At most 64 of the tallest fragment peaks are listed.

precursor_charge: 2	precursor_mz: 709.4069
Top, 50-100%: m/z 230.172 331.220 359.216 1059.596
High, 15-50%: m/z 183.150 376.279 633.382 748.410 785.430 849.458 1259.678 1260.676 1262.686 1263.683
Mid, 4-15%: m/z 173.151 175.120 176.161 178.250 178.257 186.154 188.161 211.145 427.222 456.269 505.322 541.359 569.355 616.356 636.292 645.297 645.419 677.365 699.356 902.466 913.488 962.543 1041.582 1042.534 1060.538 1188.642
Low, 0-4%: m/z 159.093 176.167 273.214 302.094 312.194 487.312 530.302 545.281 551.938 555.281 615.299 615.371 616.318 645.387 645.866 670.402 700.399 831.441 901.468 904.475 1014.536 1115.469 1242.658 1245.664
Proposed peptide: [TMT6plex]-EPITDQEK[TMT6plex]
Match probability: 0.99
Calculated monoisotopic mass: 1416.7866 Da
Matched intensity: 72%
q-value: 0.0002
Protein: Nitroreductase (Dhaf_2131, B8FS29)
Residues: 17-24
Residues the ladder does not order: none
Ions assigned:
183.150: int PI-CO
211.145: int PI
230.172: whole tag
312.194: int PIT
331.220: a1+
359.216: b1+
376.279: y1+
427.222: int PITD
456.269: b2+
487.312: y2-H2O+
505.322: y2+
530.302: y7++
541.359: a3+
555.281: int PITDQ
569.355: b3+
615.371: y3-H2O+
616.356: y3-NH3+
633.382: y3+
670.402: b4+
700.399: precursor-H2O++
748.410: y4+
785.430: b5+
831.441: y5-H2O+
849.458: y5+
913.488: b6+
962.543: y6+
1014.536: a7+
1041.582: y7-H2O+
1042.534: b7+
1059.596: y7+

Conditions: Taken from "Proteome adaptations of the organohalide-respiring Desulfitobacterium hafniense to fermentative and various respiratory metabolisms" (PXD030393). Species sampled: Desulfitobacterium hafniense DCB-2. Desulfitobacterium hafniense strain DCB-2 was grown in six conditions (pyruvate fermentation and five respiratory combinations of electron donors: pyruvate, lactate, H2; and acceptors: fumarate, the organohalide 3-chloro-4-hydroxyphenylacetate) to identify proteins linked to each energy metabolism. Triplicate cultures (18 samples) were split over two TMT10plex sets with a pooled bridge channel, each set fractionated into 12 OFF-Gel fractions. The sample: strain: DCB-2; material: cells; extract: OFF-Gel peptide fraction; fraction: 01. Cleaved with trypsin. Instrument and fragmentation method: Orbitrap Fusion Lumos, HCD.